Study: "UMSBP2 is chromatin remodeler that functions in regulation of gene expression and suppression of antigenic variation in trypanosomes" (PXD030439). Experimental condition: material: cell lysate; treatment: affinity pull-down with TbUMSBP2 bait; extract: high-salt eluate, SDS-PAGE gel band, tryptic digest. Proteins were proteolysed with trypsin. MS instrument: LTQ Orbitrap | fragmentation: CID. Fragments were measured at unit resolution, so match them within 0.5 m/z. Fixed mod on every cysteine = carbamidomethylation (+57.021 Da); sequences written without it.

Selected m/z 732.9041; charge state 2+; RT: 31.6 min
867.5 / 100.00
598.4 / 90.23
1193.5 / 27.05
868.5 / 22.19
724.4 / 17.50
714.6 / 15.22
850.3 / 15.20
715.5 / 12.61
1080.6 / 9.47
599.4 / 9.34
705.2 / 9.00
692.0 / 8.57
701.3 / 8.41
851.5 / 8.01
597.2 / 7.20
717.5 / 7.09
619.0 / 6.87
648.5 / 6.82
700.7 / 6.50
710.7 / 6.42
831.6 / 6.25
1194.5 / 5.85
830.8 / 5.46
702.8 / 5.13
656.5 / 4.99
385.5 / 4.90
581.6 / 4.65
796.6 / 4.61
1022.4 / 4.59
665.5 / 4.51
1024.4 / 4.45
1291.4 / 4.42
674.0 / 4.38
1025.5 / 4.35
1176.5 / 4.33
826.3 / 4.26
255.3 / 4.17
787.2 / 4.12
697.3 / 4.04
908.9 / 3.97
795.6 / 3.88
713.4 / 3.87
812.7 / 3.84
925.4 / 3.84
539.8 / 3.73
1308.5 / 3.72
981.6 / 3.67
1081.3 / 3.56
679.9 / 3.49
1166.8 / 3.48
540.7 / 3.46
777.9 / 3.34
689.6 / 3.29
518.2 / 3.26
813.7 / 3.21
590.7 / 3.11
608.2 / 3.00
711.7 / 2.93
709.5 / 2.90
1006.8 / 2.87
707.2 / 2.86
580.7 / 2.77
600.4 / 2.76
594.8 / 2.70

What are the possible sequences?
RGYYIVDNVIPR
Posterior probability: 99%

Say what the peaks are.
mz,ion
255.3,y2-NH3
598.4,y5
599.4,y5 13C
713.4,y6
795.6,y7-NH3
850.3,b7-NH3
867.5,b7
868.5,b7 13C
981.6,b8
1080.6,b9
1193.5,b10
1194.5,b10 13C